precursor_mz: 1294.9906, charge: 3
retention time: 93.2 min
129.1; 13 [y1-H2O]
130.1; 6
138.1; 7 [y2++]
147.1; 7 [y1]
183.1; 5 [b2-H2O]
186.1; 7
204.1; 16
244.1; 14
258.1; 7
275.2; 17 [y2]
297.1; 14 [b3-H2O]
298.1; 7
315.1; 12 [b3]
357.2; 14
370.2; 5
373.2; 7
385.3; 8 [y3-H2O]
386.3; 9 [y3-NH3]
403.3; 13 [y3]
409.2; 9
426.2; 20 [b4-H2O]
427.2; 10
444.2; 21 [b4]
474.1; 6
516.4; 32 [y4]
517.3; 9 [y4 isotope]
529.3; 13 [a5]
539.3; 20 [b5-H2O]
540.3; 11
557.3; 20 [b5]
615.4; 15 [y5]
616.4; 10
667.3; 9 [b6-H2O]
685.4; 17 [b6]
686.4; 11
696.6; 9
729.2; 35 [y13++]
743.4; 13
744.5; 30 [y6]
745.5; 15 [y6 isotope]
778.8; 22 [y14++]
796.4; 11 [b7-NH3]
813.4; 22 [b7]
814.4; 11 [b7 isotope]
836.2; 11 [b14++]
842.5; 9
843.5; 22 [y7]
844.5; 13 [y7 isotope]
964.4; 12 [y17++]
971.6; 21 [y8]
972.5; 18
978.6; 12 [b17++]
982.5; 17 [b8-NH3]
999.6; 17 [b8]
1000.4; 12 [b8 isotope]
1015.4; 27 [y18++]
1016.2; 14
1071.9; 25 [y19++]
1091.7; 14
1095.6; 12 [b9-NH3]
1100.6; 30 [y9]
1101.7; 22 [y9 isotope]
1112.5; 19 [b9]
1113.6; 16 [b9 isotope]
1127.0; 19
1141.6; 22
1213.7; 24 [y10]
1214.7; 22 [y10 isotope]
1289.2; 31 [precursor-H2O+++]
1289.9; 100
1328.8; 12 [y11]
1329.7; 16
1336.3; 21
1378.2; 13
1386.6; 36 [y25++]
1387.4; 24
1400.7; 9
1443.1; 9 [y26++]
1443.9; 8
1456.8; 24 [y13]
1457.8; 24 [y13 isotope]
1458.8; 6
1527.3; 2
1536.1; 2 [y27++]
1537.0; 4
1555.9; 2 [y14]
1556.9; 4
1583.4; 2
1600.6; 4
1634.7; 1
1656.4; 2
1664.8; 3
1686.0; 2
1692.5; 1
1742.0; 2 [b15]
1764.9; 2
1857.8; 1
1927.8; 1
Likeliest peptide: EANELQQWITEKEAALTNEEVGADLEQVEVLQKK - firm
Elemental formula: C168H272N44O61 | Precursor error: -0.9 ppm | Intensity explained: 65% | Bond coverage: 24 of 33 | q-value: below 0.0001 | Organism: Mus musculus | Residues the ladder does not order: E1-N3, T10-A14, N18-E20, G22-A23

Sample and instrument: The material is from Mus musculus. Conditions of this sample: strain: TX1072 female embryonic stem cell line or derived clone; material: embryonic stem cell nuclear extract; extract: anti-FLAG immunoprecipitation, on-bead digest. Protease used: trypsin. How were the spectra acquired? On Orbitrap Fusion, using HCD. Fragment tolerance: 0.5 m/z.